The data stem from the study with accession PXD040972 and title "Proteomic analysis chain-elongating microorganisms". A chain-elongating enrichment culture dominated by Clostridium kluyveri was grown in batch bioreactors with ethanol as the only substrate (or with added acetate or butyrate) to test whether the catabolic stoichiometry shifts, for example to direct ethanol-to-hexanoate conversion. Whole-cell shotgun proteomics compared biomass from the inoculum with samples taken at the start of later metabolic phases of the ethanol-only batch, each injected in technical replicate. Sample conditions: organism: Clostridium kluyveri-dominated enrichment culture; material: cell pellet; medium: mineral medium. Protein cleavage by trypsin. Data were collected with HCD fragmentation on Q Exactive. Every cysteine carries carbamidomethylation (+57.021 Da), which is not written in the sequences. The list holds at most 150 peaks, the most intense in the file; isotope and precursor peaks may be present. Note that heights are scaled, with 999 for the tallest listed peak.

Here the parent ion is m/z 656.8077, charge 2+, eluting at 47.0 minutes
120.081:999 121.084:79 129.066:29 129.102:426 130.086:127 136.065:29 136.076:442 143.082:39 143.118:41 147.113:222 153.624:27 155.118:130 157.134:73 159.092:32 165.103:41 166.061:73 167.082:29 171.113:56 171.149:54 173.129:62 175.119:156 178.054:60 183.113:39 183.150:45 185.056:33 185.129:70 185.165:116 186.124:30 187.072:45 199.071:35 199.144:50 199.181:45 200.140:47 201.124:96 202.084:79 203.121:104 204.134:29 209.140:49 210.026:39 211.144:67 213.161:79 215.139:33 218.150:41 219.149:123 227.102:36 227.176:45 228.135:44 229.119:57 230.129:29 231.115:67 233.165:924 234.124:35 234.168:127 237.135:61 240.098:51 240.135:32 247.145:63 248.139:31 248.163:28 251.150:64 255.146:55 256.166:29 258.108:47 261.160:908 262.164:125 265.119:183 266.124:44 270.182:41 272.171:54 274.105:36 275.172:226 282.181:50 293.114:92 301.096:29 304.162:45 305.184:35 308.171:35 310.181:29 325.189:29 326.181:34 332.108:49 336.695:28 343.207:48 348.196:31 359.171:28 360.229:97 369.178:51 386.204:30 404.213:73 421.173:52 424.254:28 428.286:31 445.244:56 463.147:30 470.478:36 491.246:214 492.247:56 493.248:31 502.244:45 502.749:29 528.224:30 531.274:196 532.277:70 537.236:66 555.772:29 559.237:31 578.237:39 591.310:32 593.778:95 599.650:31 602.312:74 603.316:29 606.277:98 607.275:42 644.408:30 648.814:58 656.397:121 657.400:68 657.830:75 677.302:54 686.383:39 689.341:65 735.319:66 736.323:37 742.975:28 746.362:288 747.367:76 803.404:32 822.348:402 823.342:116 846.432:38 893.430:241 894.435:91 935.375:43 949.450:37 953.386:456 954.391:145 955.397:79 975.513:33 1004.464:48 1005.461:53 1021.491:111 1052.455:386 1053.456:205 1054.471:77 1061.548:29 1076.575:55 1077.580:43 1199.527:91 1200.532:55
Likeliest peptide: IFVMSEDSEGAK
Match probability: 99%
Alternative assignments: none found
Modifications: none
Precursor error: -0.6 ppm
Order not shown by the fragments: none
What each peak is: y1 (147.113), y2 (218.150), y3 (275.172), y4 (404.213), y5 (491.246), y6 (606.277), y7 (735.319), y8 (822.348), y9 (953.386), y10 (1052.455), y11 (1199.527), b2 (261.160), b3 (360.229), y1-H2O (129.102), y1-NH3 (130.086), y2-H2O (200.140), y2-NH3 (201.124), y4-H2O (386.204), y9-H2O (935.375), a2 (233.165), internal-GA (129.066), internal-EG (187.072), internal-VM-CO (203.121), internal-FV-CO (219.149), internal-VM (231.115), internal-EGA-H2O (240.098), internal-FV (247.145), internal-EGA (258.108), internal-SEG (274.105), internal-SED (332.108), internal-MSED (463.147), F immonium (120.081), F immonium iso1 (121.084), a2 iso1 (234.168), b2 iso1 (262.164), y5 iso1 (492.247), y5 iso2 (493.248), y6 iso1 (607.275), y7 iso1 (736.323), y9 iso1 (954.391), y9 iso2 (955.397), y10 iso1 (1053.456), y11 iso1 (1200.532)